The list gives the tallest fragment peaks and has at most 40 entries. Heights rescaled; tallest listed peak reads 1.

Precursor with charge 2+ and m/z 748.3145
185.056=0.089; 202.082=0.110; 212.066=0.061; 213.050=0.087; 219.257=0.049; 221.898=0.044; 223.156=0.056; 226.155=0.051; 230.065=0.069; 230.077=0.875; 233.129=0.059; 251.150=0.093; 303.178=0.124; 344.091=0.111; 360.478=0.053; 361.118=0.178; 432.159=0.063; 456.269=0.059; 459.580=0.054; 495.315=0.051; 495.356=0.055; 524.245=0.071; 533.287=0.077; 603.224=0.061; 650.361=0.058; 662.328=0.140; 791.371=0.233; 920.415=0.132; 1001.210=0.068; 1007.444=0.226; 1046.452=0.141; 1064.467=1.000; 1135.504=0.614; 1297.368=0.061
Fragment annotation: y2 (303.178), y4 (533.287), y5 (662.328), y6 (791.371), y7 (920.415), y8 (1007.444), y9 (1064.467), y10 (1135.504), b2 (230.077), b3 (361.118), b4 (432.159), y9-H2O (1046.452), b2-H2O (212.066), b2-NH3 (213.050), b3-NH3 (344.091), a2 (202.082)
Proposed peptides:
  DNMAGSEEEMVQR (high, 99%)
PTMs: none; Molecular formula: C57H94N18O25S2; Calculated monoisotopic mass: 1494.6079 Da; Intensity explained: 79%; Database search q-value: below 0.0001; From protein: Protein translocase subunit SecA (secA, Q8KD18); Location: 245-257; Precursor neutral mass: 1494.614 Da; Residues the ladder does not order: D1-N2, M10-V11, Q12-R13

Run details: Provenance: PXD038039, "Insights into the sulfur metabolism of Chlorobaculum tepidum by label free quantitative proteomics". The sample comes from Chlorobaculum tepidum TLS. Sample details: material: whole cell lysate; time: 20 hours post incubation. Enzymatic digestion was performed using trypsin. Frag. method: HCD.